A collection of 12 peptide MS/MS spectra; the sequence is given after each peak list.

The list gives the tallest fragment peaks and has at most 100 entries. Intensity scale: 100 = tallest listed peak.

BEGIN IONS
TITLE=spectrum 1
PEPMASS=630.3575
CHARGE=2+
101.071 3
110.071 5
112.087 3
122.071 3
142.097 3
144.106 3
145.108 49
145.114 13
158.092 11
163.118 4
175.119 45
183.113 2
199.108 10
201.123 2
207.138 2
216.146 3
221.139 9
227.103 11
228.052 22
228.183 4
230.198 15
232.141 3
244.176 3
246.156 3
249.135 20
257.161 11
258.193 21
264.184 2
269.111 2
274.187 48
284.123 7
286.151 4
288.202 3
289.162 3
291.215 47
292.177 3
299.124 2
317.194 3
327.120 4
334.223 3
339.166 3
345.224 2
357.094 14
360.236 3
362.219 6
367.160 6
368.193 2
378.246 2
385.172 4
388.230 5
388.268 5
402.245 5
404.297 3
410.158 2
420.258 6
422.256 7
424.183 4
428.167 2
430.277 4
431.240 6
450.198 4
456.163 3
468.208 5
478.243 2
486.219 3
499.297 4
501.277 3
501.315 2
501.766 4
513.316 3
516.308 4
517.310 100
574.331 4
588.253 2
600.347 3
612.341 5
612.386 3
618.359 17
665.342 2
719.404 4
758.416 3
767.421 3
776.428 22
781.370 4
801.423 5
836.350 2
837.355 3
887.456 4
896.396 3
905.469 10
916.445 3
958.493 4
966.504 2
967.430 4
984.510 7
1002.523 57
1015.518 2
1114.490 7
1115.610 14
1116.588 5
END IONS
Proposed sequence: (+144.10)-LPEGTTPEK(+144.10) - 0.99
Neutral mass: 1258.700 Da
Peaks accounted for: 145.108 whole tag; 199.108 internal TP; 227.103 internal PE; 230.198 a1; 258.193 b1; 274.187 y1-NH3; 284.123 internal PEG; 291.215 y1; 385.172 internal PEGT; 402.245 y2-H2O; 420.258 y2; 486.219 internal PEGTT; 499.297 y3-H2O; 501.766 y8(2+); 517.310 y3; 600.347 y4-H2O; 618.359 y4; 719.404 y5; 758.416 y6-H2O; 776.428 y6; 887.456 y7-H2O; 905.469 y7; 984.510 y8-H2O; 1002.523 y8

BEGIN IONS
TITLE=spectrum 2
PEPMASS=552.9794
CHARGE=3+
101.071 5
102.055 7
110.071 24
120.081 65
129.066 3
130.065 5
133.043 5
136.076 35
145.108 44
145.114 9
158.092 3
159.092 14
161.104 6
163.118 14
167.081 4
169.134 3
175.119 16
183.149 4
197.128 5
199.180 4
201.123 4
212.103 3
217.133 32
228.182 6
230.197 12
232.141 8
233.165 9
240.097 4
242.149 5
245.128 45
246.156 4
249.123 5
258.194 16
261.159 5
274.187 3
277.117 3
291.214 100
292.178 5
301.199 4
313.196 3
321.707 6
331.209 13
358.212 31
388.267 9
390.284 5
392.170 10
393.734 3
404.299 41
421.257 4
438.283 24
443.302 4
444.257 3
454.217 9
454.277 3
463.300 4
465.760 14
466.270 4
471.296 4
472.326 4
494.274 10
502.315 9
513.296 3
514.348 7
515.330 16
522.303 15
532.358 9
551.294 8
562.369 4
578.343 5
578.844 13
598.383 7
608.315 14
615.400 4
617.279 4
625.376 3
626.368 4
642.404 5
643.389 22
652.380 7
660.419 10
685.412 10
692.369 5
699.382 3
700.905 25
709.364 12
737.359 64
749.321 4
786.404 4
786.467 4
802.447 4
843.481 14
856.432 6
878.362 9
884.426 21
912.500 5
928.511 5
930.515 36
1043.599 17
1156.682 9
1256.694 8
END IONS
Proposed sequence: (+144.10)-SVYGGEFIQQLK(+144.10) - 0.99
Neutral mass: 1655.916 Da
Peaks accounted for: 101.071 imm(Q); 102.055 imm(E); 120.081 imm(F); 136.076 imm(Y); 145.108 whole tag; 232.141 b1; 274.187 y1-NH3; 291.214 y1; 313.196 b2-H2O; 331.209 b2; 404.299 y2; 494.274 b3; 514.348 y3-H2O; 515.330 y3-NH3; 532.358 y3; 551.294 b4; 608.315 b5; 642.404 y4-H2O; 643.389 y4-NH3; 660.419 y4; 709.364 a6; 737.359 b6; 856.432 a7; 884.426 b7

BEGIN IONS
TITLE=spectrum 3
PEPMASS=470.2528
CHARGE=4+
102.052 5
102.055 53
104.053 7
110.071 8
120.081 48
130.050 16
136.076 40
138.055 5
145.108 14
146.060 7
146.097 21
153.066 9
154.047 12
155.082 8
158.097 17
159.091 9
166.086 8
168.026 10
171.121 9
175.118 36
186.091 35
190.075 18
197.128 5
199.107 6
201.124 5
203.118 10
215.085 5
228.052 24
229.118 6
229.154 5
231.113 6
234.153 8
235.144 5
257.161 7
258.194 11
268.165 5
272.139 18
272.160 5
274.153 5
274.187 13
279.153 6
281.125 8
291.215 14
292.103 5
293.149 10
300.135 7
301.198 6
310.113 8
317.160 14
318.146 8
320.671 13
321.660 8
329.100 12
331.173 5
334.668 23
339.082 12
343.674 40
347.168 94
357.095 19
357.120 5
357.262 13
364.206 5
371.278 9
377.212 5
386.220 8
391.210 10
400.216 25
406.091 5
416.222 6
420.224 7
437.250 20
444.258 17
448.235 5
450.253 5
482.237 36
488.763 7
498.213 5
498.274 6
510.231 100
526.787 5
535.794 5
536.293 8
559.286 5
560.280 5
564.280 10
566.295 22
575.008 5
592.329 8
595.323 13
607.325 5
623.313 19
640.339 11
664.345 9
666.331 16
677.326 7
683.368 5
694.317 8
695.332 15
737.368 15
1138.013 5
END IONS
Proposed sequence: (+144.10)-MATHTLITGLEEYVR - 0.99
Neutral mass: 1876.982 Da
Peaks accounted for: 102.055 imm(E); 104.053 imm(M); 110.071 imm(H); 136.076 imm(Y); 145.108 whole tag; 175.118 y1; 257.161 y2-NH3; 272.160 internal ITG; 274.187 y2; 293.149 b4(2+); 334.668 b5-H2O(2+); 343.674 b5(2+); 391.210 b6-H2O(2+); 400.216 b6(2+); 420.224 y3-NH3; 437.250 y3; 448.235 b3; 498.274 b8-H2O(2+); 526.787 b9-H2O(2+); 535.794 b9(2+); 566.295 y4; 592.329 b10(2+); 677.326 y5-H2O; 695.332 y5

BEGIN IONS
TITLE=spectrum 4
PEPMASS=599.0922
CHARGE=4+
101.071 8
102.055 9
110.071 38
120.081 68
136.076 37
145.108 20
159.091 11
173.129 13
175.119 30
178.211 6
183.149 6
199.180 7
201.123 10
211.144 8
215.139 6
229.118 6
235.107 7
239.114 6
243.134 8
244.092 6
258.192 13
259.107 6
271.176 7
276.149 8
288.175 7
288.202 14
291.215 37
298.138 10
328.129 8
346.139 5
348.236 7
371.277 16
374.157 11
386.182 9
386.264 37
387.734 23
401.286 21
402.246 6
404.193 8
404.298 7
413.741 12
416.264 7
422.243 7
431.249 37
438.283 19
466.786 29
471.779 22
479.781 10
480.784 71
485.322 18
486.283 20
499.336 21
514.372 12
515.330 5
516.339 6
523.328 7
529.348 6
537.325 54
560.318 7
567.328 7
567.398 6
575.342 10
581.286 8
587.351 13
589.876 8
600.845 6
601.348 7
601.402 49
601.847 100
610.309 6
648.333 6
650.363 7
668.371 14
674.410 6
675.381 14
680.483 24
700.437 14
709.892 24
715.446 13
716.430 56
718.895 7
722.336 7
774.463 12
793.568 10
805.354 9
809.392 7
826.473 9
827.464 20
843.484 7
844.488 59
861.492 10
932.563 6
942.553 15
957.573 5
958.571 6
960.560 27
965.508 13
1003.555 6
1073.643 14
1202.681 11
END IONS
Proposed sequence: (+144.10)-EK(+144.10)LDSVIEFSIQDSLLIR - 0.99
Neutral mass: 2392.340 Da
Peaks accounted for: 101.071 imm(Q); 102.055 imm(E); 120.081 imm(F); 145.108 whole tag; 173.129 internal SI-CO; 175.119 y1; 201.123 internal SI; 215.139 internal IE-CO; 229.118 internal LD; 235.107 internal FS; 243.134 internal IE; 244.092 internal QD; 271.176 y2-NH3; 288.202 y2; 387.734 b4(2+); 401.286 y3; 413.741 y7-H2O(2+); 422.243 b5-H2O(2+); 431.249 b5(2+); 471.779 b6-H2O(2+); 480.784 b6(2+); 514.372 y4; 537.325 b7(2+); 601.402 y5; 601.847 b8(2+); 675.381 b9(2+); 709.892 b10-H2O(2+); 716.430 y6; 718.895 b10(2+); 774.463 b4; 826.473 y7-H2O; 827.464 y7-NH3; 843.484 b5-H2O; 844.488 y7; 861.492 b5; 932.563 a6; 942.553 b6-H2O; 957.573 y8; 958.571 y8+i; 960.560 b6; 1073.643 b7; 1202.681 b8

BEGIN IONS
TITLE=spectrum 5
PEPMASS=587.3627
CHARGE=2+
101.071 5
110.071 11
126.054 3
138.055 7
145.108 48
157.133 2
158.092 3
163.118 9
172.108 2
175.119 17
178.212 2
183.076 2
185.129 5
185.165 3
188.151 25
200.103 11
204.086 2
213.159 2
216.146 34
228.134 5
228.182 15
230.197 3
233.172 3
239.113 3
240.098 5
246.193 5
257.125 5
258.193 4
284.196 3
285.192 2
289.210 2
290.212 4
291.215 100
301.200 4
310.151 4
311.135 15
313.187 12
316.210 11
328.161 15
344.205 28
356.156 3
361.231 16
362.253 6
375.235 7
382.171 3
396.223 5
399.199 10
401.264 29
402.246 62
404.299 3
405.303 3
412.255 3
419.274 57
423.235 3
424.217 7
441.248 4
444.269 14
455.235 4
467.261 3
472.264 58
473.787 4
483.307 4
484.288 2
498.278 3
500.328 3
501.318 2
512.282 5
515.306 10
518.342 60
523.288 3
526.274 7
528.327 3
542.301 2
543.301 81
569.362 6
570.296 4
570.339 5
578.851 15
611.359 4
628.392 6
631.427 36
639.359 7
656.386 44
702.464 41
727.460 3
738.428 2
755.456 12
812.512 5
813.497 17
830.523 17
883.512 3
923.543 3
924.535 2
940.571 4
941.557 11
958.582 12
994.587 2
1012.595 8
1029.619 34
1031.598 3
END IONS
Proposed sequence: (+144.10)-AQQALVQK(+144.10) - 0.99
Neutral mass: 1172.711 Da
Peaks accounted for: 101.071 imm(Q); 145.108 whole tag; 157.133 internal AL-CO; 172.108 internal QA-CO; 185.129 internal AL; 185.165 internal LV-CO; 188.151 a1; 200.103 internal QA; 213.159 internal LV; 216.146 b1; 228.134 internal VQ; 257.125 internal QQ; 284.196 internal ALV; 291.215 y1; 313.187 internal QAL; 316.210 a2; 328.161 internal QQA; 344.205 b2; 401.264 y2-H2O; 402.246 y2-NH3; 412.255 internal QALV; 419.274 y2; 441.248 internal QQAL; 444.269 a3; 455.235 b3-NH3; 472.264 b3; 500.328 y3-H2O; 501.318 y3-NH3; 515.306 a4; 518.342 y3; 526.274 b4-NH3; 543.301 b4; 578.851 precursor-NH3(2+); 628.392 a5; 631.427 y4; 639.359 b5-NH3; 656.386 b5; 702.464 y5; 727.460 a6; 738.428 b6-NH3; 755.456 b6; 813.497 y6-NH3; 830.523 y6; 883.512 b7; 941.557 y7-NH3; 958.582 y7

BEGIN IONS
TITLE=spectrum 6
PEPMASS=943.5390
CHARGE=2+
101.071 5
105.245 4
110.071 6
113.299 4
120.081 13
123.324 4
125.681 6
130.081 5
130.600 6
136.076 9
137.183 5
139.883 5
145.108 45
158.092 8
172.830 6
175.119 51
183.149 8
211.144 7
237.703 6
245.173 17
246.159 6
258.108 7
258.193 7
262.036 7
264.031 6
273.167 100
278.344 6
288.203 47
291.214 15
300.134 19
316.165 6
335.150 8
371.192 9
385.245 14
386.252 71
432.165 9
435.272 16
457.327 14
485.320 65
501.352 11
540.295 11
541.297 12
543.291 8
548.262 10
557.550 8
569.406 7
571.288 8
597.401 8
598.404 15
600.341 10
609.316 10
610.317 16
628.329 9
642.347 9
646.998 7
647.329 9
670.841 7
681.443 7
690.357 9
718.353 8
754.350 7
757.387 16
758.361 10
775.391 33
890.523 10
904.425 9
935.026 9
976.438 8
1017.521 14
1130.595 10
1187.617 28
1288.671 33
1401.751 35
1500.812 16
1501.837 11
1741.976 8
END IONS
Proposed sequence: (+144.10)-QIVLTGILEQVVNC(+57.02)R - 0.99
Neutral mass: 1885.063 Da
Peaks accounted for: 101.071 imm(Q); 145.108 whole tag; 158.092 y1-NH3; 175.119 y1; 245.173 a1; 258.108 internal EQ; 273.167 b1; 335.150 y2; 371.192 internal LEQ; 385.245 internal LTGI; 386.252 b2; 432.165 y3-NH3; 457.327 a3; 485.320 b3; 548.262 y4; 598.404 b4; 647.329 y5; 681.443 b5-H2O; 758.361 y6-NH3; 775.391 y6; 904.425 y7; 935.026 precursor-NH3(2+); 1017.521 y8; 1130.595 y9; 1187.617 y10; 1288.671 y11; 1401.751 y12; 1500.812 y13

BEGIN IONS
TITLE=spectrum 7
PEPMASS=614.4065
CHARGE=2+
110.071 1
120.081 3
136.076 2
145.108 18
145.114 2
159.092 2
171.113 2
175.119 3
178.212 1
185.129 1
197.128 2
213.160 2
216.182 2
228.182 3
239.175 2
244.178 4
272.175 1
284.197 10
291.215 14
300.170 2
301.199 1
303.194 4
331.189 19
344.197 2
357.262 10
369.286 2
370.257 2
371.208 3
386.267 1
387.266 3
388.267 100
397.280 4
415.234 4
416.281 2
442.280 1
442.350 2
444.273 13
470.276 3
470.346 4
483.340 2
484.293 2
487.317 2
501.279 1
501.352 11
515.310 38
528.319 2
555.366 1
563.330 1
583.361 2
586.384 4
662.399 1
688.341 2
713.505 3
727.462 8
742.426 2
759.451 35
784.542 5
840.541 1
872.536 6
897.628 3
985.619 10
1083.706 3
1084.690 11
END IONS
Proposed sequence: (+144.10)-WLAVLLPK(+144.10) - 0.99
Neutral mass: 1226.798 Da
Peaks accounted for: 145.108 whole tag; 159.092 imm(W); 171.113 internal AV; 185.129 internal LA; 213.160 internal VL; 284.197 internal LAV; 291.215 y1; 303.194 a1; 331.189 b1; 370.257 y2-H2O; 388.267 y2; 397.280 internal LAVL; 416.281 a2; 444.273 b2; 483.340 y3-H2O; 487.317 a3; 501.352 y3; 515.310 b3; 713.505 y5; 727.462 b5; 784.542 y6; 840.541 b6; 897.628 y7

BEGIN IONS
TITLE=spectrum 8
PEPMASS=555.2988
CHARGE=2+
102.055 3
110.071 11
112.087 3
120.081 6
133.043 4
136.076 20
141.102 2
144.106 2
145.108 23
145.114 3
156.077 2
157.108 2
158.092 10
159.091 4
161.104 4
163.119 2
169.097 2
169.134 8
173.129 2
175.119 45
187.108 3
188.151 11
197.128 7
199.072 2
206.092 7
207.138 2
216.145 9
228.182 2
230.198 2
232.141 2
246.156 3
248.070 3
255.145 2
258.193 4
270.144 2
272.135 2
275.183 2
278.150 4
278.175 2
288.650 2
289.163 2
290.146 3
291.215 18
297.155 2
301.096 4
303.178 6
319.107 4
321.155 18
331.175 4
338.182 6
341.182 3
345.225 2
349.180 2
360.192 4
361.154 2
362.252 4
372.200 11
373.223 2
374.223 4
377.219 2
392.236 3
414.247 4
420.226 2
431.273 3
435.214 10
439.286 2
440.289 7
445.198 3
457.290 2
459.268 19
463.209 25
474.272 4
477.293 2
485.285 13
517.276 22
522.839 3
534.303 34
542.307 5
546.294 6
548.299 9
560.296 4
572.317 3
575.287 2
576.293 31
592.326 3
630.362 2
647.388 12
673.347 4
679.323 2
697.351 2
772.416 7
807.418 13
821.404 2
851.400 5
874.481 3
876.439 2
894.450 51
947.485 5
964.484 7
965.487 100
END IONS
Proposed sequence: (+144.10)-ASC(+57.02)LPVYR - 0.99
Neutral mass: 1108.583 Da
Peaks accounted for: 112.087 imm(R-NH3); 133.043 imm(C(cam)); 136.076 imm(Y); 145.108 whole tag; 157.108 y1-H2O; 158.092 y1-NH3; 169.134 internal PV-CO; 175.119 y1; 188.151 a1; 197.128 internal PV; 216.145 b1; 248.070 internal SC(+57.02); 275.183 a2; 303.178 b2; 321.155 y2-NH3; 338.182 y2; 360.192 internal PVY; 361.154 internal SC(+57.02)L; 420.226 y3-NH3; 435.214 a3; 445.198 b3-H2O; 463.209 b3; 517.276 y4-NH3; 534.303 y4; 546.294 precursor-H2O(2+); 548.299 a4; 576.293 b4; 630.362 y5-NH3; 647.388 y5; 673.347 b5; 772.416 b6; 807.418 y6; 876.439 y7-H2O; 894.450 y7

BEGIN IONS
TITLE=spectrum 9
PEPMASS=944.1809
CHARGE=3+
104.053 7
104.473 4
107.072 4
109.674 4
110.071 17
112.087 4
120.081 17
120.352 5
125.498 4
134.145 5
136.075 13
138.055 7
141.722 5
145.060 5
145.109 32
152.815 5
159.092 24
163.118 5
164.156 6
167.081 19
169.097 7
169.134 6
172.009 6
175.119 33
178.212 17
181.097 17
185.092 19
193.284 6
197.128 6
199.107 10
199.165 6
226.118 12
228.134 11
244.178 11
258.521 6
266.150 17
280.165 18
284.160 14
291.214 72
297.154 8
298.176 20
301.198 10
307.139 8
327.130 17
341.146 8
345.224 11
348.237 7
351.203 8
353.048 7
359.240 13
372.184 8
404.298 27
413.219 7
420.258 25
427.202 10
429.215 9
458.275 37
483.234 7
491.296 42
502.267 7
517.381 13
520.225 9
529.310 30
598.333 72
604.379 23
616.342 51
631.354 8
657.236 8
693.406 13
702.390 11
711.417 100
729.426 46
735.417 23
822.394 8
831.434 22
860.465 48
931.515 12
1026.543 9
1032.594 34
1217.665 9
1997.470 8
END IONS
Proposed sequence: (+144.10)-VVDASIMPSVVSGNLNAPTVMIAEK(+144.10) - 0.99
Neutral mass: 2829.521 Da
Peaks accounted for: 104.053 imm(M); 145.060 internal SG; 145.109 whole tag; 167.081 internal PS-H2O; 169.097 internal AP; 181.097 internal PT-H2O; 185.092 internal PS; 199.107 internal PT; 228.134 internal NL; 244.178 b1; 266.150 internal PSV-H2O; 280.165 internal PTV-H2O; 284.160 internal PSV; 291.214 y1; 298.176 internal PTV; 420.258 y2; 429.215 internal SIMP; 458.275 b3; 491.296 y3; 529.310 b4; 598.333 b5-H2O; 604.379 y4; 616.342 b5; 711.417 b6-H2O; 729.426 b6; 735.417 y5; 860.465 b7; 1026.543 b9-H2O; 1032.594 y8; 1217.665 y10

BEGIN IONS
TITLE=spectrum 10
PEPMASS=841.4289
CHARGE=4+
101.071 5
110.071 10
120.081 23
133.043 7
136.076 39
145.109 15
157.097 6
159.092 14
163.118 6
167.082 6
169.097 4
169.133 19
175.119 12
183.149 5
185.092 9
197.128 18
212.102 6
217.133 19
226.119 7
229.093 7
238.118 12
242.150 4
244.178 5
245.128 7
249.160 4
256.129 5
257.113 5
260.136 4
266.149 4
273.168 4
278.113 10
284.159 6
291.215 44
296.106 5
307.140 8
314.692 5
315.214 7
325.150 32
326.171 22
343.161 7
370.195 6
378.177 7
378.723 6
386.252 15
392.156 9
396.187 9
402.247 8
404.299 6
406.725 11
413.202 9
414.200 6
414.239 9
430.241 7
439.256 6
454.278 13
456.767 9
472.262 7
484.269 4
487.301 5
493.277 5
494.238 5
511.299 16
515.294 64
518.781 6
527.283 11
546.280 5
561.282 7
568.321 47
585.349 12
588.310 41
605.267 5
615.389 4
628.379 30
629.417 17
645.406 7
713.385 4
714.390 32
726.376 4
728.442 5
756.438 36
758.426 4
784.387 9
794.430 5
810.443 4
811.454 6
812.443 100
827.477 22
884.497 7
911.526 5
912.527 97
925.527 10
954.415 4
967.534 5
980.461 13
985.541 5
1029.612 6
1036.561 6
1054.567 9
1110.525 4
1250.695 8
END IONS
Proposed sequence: (+144.10)-VAAELQAGTC(+57.02)YINNYNVSPVELPFGGYK(+144.10) - 0.99
Neutral mass: 3361.686 Da
Peaks accounted for: 101.071 imm(Q); 120.081 imm(F); 133.043 imm(C(cam)); 136.076 imm(Y); 145.109 whole tag; 157.097 internal SP-CO; 167.082 internal SP-H2O; 169.133 internal PV-CO; 185.092 internal SP; 197.128 internal PV; 217.133 internal PF-CO; 229.093 internal NN; 242.150 internal LQ; 244.178 b1; 245.128 internal PF; 266.149 internal VSP-H2O; 278.113 internal NY; 284.159 internal VSP; 291.215 y1; 315.214 b2; 326.171 internal PVE; 386.252 b3; 392.156 internal NNY; 406.725 y6(2+); 413.202 internal SPVE; 439.256 internal PVEL; 454.278 y2; 487.301 a4; 511.299 y3; 515.294 b4; 518.781 y8-H2O(2+); 568.321 y4; 628.379 b5; 728.442 a6; 756.438 b6; 810.443 b7-NH3; 812.443 y6; 827.477 b7; 884.497 b8; 925.527 y7; 967.534 b9-H2O; 985.541 b9; 1036.561 y8-H2O; 1054.567 y8; 1250.695 y10

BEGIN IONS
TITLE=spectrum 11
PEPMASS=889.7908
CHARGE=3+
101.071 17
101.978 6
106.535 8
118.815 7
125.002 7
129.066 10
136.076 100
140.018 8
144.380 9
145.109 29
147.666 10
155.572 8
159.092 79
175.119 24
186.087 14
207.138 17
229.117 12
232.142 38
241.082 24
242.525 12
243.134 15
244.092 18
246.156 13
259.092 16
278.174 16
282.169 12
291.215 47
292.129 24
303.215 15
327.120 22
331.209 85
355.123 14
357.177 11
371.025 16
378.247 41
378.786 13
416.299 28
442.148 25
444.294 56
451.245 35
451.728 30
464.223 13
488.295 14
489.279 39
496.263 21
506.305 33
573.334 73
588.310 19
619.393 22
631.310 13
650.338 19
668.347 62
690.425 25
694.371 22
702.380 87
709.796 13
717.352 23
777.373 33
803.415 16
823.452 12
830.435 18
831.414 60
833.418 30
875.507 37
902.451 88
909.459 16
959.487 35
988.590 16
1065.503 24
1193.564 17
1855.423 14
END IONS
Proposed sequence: (+144.10)-HVDTAYAYQVEEEIGQAIQSK(+144.10) - 0.99
Neutral mass: 2666.351 Da
Peaks accounted for: 101.071 imm(Q); 136.076 imm(Y); 145.109 whole tag; 282.169 b1; 291.215 y1; 357.177 internal QVE; 378.247 y2; 451.728 b7(2+); 488.295 y3-H2O; 489.279 y3-NH3; 496.263 b3; 506.305 y3; 619.393 y4; 650.338 b5-H2O; 668.347 b5; 690.425 y5; 803.415 a6; 831.414 b6; 875.507 y7; 902.451 b7; 988.590 y8; 1065.503 b8; 1193.564 b9

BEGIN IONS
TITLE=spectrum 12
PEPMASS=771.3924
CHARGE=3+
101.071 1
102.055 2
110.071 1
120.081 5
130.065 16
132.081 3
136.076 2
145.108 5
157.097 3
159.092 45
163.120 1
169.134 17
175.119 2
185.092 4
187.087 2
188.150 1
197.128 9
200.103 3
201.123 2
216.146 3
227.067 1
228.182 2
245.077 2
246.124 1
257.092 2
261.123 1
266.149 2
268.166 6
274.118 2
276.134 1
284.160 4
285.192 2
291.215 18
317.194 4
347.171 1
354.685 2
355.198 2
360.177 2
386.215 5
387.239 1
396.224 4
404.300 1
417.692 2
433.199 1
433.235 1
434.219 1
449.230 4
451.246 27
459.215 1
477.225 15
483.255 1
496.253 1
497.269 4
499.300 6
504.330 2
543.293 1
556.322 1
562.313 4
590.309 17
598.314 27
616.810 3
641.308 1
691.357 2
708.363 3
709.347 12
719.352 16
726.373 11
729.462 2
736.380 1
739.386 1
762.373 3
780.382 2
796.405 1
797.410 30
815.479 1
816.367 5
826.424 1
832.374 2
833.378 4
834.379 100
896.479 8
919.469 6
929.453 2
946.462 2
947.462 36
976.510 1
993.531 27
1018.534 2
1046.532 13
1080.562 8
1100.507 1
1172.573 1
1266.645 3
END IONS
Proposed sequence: (+144.10)-ATC(+57.02)LEDLVWSPVAQFC(+57.02)K(+144.10) - 0.99
Neutral mass: 2311.155 Da
Peaks accounted for: 101.071 imm(Q); 102.055 imm(E); 120.081 imm(F); 145.108 whole tag; 157.097 internal SP-CO; 159.092 imm(W); 169.134 internal PV-CO; 185.092 internal SP; 188.150 a1; 197.128 internal PV; 200.103 internal AQ; 216.146 b1; 227.067 internal ED-H2O; 245.077 internal ED; 246.124 internal WS-CO; 266.149 internal SPV-H2O; 268.166 internal PVA; 274.118 internal WS; 276.134 internal QF; 284.160 internal SPV; 291.215 y1; 317.194 b2; 347.171 internal AQF; 355.198 internal SPVA; 396.224 internal PVAQ; 433.235 y2-H2O; 434.219 y2-NH3; 449.230 a3; 451.246 y2; 459.215 b3-H2O; 477.225 b3; 497.269 y7(2+); 543.293 internal PVAQF; 562.313 a4; 590.309 b4; 598.314 y3; 691.357 a5; 708.363 y4-H2O; 709.347 y4-NH3; 719.352 b5; 726.373 y4; 780.382 y5-NH3; 797.410 y5; 816.367 b6-H2O; 834.379 b6; 896.479 y6; 919.469 a7; 929.453 b7-H2O; 947.462 b7; 976.510 y7-NH3; 993.531 y7; 1018.534 a8; 1046.532 b8; 1080.562 y8; 1266.645 y9

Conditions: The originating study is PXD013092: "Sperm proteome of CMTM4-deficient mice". Sample source (organism): Mus musculus. Sample details: material: sperm; itraq mix: Cmtm4 knockout and wild type. The sample was digested using trypsin. The instrument in this experiment was Q Exactive.